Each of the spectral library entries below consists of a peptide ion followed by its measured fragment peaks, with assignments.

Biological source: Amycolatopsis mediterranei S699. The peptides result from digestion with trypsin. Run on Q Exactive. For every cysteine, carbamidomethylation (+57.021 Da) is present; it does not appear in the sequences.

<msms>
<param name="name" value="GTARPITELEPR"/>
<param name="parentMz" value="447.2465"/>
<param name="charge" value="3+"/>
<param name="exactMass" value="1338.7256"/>
<mass_to_charge>101.07 102.06 110.07 113.07 120.08 129.10 131.08 136.08 145.10 147.11 159.08 173.09 175.12 183.15 185.16 192.10 193.10 201.12 211.12 213.16 215.14 218.15 237.12 255.14 265.12 272.17 275.68 284.68 289.19 322.14 333.19 341.22 360.23 383.20 386.21 401.21 410.29 412.26 473.31 482.28 493.25 513.29 514.30 517.31 568.36 572.38 581.35 582.34 591.33 596.35 625.33 629.40 643.34 646.35 665.29 679.39 680.42 697.40 744.39 779.40 792.46 826.44 910.50 954.52</mass_to_charge>
<rel>0.092 0.148 0.055 0.075 0.108 0.139 0.125 0.207 0.097 0.068 0.107 0.077 0.193 0.082 0.134 0.070 0.060 0.146 0.050 0.090 0.048 0.061 1.000 0.103 0.102 0.692 0.075 0.084 0.076 0.057 0.076 0.068 0.087 0.048 0.073 0.119 0.048 0.082 0.105 0.065 0.051 0.062 0.307 0.062 0.102 0.067 0.094 0.070 0.262 0.144 0.062 0.633 0.186 0.089 0.075 0.096 0.150 0.057 0.106 0.062 0.070 0.133 0.078 0.048</rel>
<ion>"" "imm(E)" "" "" "" "" "a2" "" "" "" "b2" "" "y1" "" "" "" "" "" "" "" "" "" "" "y2-NH3" "" "y2" "" "" "" "" "" "" "" "y3-H2O" "b4" "y3" "" "" "" "" "" "" "y4" "" "a6" "" "" "" "y10^2" "b6" "y5-H2O" "" "y5" "" "" "b7-H2O" "" "b7" "y6" "" "" "b8" "" "y8"</ion>
</msms>
Assignment confidence: high, 90%

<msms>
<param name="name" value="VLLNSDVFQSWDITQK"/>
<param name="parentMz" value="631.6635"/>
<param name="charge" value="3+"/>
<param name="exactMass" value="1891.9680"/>
<mass_to_charge>147.11 159.09 165.10 178.05 185.16 202.08 213.16 228.13 230.11 258.14 275.17 276.13 317.11 376.22 389.14 416.18 430.19 489.30 494.25 604.33 642.34 724.38 741.41 790.40 877.44 988.47 1005.49 1152.56</mass_to_charge>
<rel>0.105 0.389 0.100 0.091 0.787 0.118 0.725 0.098 0.083 0.145 0.080 0.305 0.135 0.647 0.244 0.136 0.292 0.412 0.142 0.622 0.436 0.112 0.378 0.561 1.000 0.291 0.303 0.129</rel>
<ion>"y1" "imm(W)" "" "" "a2" "int(NS)" "b2" "int(LN)" "int(TQ)" "y2-NH3" "y2" "int(FQ)" "int(NSD)" "y3" "int(SWD)" "int(NSDV)" "int(LNSD)" "y4" "y8-H2O^2" "y5" "b6" "b7-NH3" "b7" "y6" "y7" "y8-NH3" "y8" "y9"</ion>
</msms>
Assignment confidence: very high, 99%

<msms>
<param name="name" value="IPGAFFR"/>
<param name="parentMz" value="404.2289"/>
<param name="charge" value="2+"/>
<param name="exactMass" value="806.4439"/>
<mass_to_charge>69.07 70.07 72.08 86.10 127.09 155.08 158.09 175.12 183.15 210.02 211.14 226.12 305.16 322.19 345.19 347.69 373.19 469.25 540.29 597.31 694.36</mass_to_charge>
<rel>0.030 0.814 0.012 0.547 0.038 0.111 0.010 0.057 0.052 0.027 0.040 0.041 0.023 0.039 0.017 1.000 0.016 0.072 0.151 0.611 0.230</rel>
<ion>"" "imm(P)" "" "imm(L/I)" "int(PG-CO)" "int(PG)" "y1-NH3" "y1" "a2" "" "b2" "int(PGA)" "y2-NH3" "y2" "" "y6^2" "int(PGAF)" "y3" "y4" "y5" "y6"</ion>
</msms>
Assignment confidence: very high, 99%

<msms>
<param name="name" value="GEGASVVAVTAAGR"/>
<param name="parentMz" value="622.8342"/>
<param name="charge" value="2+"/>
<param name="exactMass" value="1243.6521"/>
<mass_to_charge>86.10 101.07 102.05 110.07 129.10 136.08 141.07 159.08 159.11 175.12 178.05 187.07 187.11 198.09 207.88 209.09 213.09 216.10 232.14 235.14 244.09 268.17 269.12 269.16 286.14 287.13 297.16 303.18 313.11 315.13 315.17 325.19 355.17 369.17 374.21 384.15 395.16 402.16 412.18 438.20 455.22 456.22 465.21 466.19 473.24 475.26 483.22 501.23 511.25 559.28 574.33 582.29 638.31 645.37 653.33 709.35 744.44 749.35 843.50 846.41 917.44 930.54 1001.57 1058.60</mass_to_charge>
<rel>0.087 0.025 0.025 0.027 0.033 0.056 0.052 0.114 0.027 0.075 0.034 0.193 0.028 0.032 0.043 0.068 0.072 0.054 0.040 0.041 0.325 0.026 0.036 0.034 0.025 0.145 0.061 0.055 0.035 0.096 0.035 0.031 0.025 0.051 0.106 0.060 0.190 0.043 0.038 0.043 0.051 0.028 0.038 0.031 0.048 0.292 0.122 0.039 0.032 0.027 0.272 0.059 0.032 0.786 0.024 0.061 1.000 0.031 0.271 0.110 0.028 0.450 0.034 0.111</rel>
<ion>"" "" "imm(E)" "" "" "" "" "a2" "int(SV-CO)" "y1" "" "b2" "int(SV)" "" "" "" "" "a3" "y2" "" "b3" "" "" "" "" "a4" "" "y3" "" "b4" "int(GASV)" "" "" "" "y4" "b5-H2O" "" "b5" "" "" "" "" "" "" "a6" "y5" "b6-H2O" "b6" "" "" "y6" "b7-H2O" "" "y7" "b8-H2O" "" "y8" "" "y9" "" "" "y10" "y11" "y12"</ion>
</msms>
Assignment confidence: very high, 99%

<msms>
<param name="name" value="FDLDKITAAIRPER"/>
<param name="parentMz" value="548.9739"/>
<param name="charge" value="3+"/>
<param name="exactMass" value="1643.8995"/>
<mass_to_charge>120.08 129.10 175.12 201.12 208.12 217.10 226.12 229.12 235.11 244.13 263.10 312.72 344.14 401.21 423.91 457.26 461.61 499.95 513.80 577.85 635.37 691.91 749.42 896.49</mass_to_charge>
<rel>0.898 0.238 0.259 0.160 0.187 0.122 0.055 0.057 0.232 0.061 0.364 0.040 0.039 0.060 0.053 0.456 0.176 0.282 0.653 0.663 1.000 0.467 0.362 0.063</rel>
<ion>"imm(F)" "" "y1" "int(DL-CO)" "" "" "" "int(DL)" "a2" "int(DK)" "b2" "" "int(DLD)" "y3" "y11^3" "y8^2" "y12^3" "y13^3" "y9^2" "y10^2" "y11^2" "y12^2" "y13^2" "y8-NH3"</ion>
</msms>
Assignment confidence: very high, 99%